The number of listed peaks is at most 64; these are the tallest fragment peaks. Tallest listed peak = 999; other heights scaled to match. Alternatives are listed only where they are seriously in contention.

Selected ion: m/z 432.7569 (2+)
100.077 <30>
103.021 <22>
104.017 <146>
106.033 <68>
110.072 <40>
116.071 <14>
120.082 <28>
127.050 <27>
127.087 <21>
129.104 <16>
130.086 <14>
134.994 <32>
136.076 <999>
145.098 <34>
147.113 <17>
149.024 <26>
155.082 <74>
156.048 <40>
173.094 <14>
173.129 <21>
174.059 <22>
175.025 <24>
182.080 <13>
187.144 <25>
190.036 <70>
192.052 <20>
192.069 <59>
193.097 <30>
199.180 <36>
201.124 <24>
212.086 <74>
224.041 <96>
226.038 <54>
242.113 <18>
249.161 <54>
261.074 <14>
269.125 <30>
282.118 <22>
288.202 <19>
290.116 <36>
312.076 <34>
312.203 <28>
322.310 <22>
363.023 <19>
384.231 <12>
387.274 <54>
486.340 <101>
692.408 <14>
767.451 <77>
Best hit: PGSHVVIR
Confidence in the match: firm
Modified residues: none
Theoretical neutral mass: 863.4977 Da
Matched intensity: 16%
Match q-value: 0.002
Source protein: Rqc2 homolog RqcH (rqcH, O34693)
Protein positions: 491-498
Organism: Bacillus subtilis
Neutral mass: 863.499 Da
Specificity: one end was not made by the enzyme
Assigned peaks: imm H 110.072, a2 127.087, b2 155.082, b3 242.113, y2 288.202, y5^2 312.203, y7^2 384.231, y3 387.274, y4 486.340, y7 767.451

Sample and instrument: Organism(s): Bacillus subtilis subsp. subtilis str. 168. Recorded for this sample: strain: 168. Peptides were generated by digestion with trypsin. Mass spectrometer used: Q Exactive.